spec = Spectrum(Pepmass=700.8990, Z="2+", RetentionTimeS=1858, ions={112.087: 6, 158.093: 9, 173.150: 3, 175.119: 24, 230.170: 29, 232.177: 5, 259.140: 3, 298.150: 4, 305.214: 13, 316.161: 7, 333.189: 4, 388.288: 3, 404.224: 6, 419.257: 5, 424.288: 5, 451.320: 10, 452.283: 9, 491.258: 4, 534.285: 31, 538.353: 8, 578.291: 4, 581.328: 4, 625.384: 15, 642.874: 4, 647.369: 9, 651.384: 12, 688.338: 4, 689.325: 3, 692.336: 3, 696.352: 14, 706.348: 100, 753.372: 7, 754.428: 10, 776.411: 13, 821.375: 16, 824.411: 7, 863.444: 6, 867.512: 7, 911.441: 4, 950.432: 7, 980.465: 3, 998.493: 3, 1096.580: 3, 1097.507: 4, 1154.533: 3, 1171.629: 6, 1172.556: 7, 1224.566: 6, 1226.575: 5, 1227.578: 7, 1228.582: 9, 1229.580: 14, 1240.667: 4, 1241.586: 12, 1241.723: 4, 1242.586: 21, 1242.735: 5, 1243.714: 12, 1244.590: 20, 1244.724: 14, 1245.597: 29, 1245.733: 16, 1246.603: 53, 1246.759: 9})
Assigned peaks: 451.320: y1; 538.353: y2; 625.384: y3; 754.428: y4; 867.512: y5; 419.257: b1; 534.285: b2; 647.369: b3; 776.411: b4; 863.444: b5; 305.214: tag ion
Possible sequences:
- [+304.2071]-NDIESSK[+304.2071] 85%
- [+304.2071]-NDLESSK[+304.2071] 10%
I/L variants: identical fragment masses.
PTMs: a TMTpro tag on the N-terminus and a TMTpro tag on K7
Monoisotopic mass: 1399.7804 Da
Precursor mass error: +2.2 ppm
Intensity explained: 18%
Bond coverage: 6 of 6
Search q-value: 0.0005
Measured neutral mass: 1399.783 Da
Stretches of unproven order: none
Likely also present: [+304.2071]-FEDGASSAGTR, charge 2, m/z 701.35; its peaks: 175.119: y1; 333.189: y3; 404.224: y4; 491.258: y5; 578.291: y6; 581.328: b2; 696.352: b3; 706.348: y8; 753.372: b4; 821.375: y9; 824.411: b5; 911.441: b6; 1227.578: b10

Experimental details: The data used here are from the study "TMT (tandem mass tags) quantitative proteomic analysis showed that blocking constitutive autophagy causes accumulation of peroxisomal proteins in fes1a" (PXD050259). The sample is from Arabidopsis thaliana. Experimental condition: material: seedlings; medium: MS solid medium. Digested with trypsin. Fragmentation: HCD; instrument: Q Exactive HF.